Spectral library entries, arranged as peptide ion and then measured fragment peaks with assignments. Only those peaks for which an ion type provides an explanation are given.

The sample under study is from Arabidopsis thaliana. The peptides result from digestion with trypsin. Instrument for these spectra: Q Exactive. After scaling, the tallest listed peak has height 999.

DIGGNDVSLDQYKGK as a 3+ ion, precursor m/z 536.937
576.7991 82 y10^2+
623.3497 86 y5
682.3391 58 y13-NH3^2+
690.8464 450 y13^2+
738.3851 314 y6
851.4659 254 y7
938.4956 999 y8
1037.5675 218 y9
1152.5879 176 y10
Match confidence: 0.99

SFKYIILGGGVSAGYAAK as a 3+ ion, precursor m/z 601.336
518.3364 97 int. KYII
526.2609 134 b4
580.3089 268 y6
639.3542 461 b5
667.3453 999 y7
752.4443 413 b6
766.4122 76 y8
823.4254 155 y9
865.5078 127 b7
880.4547 187 y10
937.4790 797 y11
1036.5826 186 b10
Match confidence: 0.99

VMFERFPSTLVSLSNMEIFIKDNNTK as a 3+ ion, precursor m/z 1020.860
476.2531 77 y4
539.2546 152 b9-H2O^2+
546.8000 132 y9^2+
548.2718 109 b9^2+
591.2742 273 y5
595.8076 146 b10-H2O^2+
604.8130 221 b10^2+
688.8598 230 b12-H2O^2+
719.3735 485 y6
810.4001 102 b6
832.4612 308 y7
979.5227 611 y8
1014.8531 469 p-H2O^3+
1077.5375 181 b9-H2O
1092.6078 388 y9
1095.5293 557 b9
1208.6134 860 b10
1221.6410 607 y10
1307.6898 999 b11
1352.6823 463 y11
1376.7036 317 b12-H2O
1394.7156 582 b12
1466.7318 724 y12
1507.7935 445 b13
1553.7668 981 y13
1753.8735 219 y15
Match confidence: 0.99

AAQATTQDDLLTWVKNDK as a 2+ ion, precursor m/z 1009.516
504.2896 319 y4
603.3474 261 y5
654.3352 72 b7-H2O
737.8910 105 y12^2+
789.4351 299 y6
830.4299 167 y14-NH3^2+
874.4551 88 y15^2+
878.9622 999 b16^2+
890.4787 394 y7
1000.5188 174 p-H2O^2+
1003.5632 190 y8
1116.6338 115 y9
1346.7008 457 y11
1474.7655 518 y12
1575.8157 941 y13
1659.8480 837 y14-NH3
1676.8521 936 y14
1747.8926 707 y15
1756.8986 863 b16
Match confidence: 0.99